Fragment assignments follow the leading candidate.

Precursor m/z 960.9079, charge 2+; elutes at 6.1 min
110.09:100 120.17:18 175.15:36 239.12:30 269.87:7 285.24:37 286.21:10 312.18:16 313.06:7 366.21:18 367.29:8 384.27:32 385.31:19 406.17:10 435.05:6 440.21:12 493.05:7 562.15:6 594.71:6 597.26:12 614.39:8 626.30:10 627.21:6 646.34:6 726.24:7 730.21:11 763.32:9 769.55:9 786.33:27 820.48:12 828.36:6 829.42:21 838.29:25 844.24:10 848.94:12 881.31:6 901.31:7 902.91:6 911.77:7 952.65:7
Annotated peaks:
175.15	y_1 +R
312.18	y_2 +H
440.21	y_3 +Q
626.30	y_4 +W
786.33	y_5 +C(+57.02)
769.55	y_11++
838.29	y_12++ +H
384.27	b_3 +VFH
614.39	b_5 +TE
844.24	b_7 +DD
366.21	b_3-H2O
110.09	Imm-H
120.17	Imm-F
Call: VFHTEDDQYC(+57.02)WQHR, 99%
Modifications: carbamidomethylation on C10; Elemental formula: C84H113N25O26S; Calculated monoisotopic mass: 1919.8009 Da; Mass error: +0.2 ppm; Explained intensity: 52%; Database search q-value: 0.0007; Neutral mass: 1919.801 Da; Residues whose order the peaks leave open: V1-F2, T4-E5, Q8-Y9

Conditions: The proteins were cleaved with trypsin. Which instrument? Orbitrap Fusion Lumos. Fragment m/z values are accurate only to about 0.5.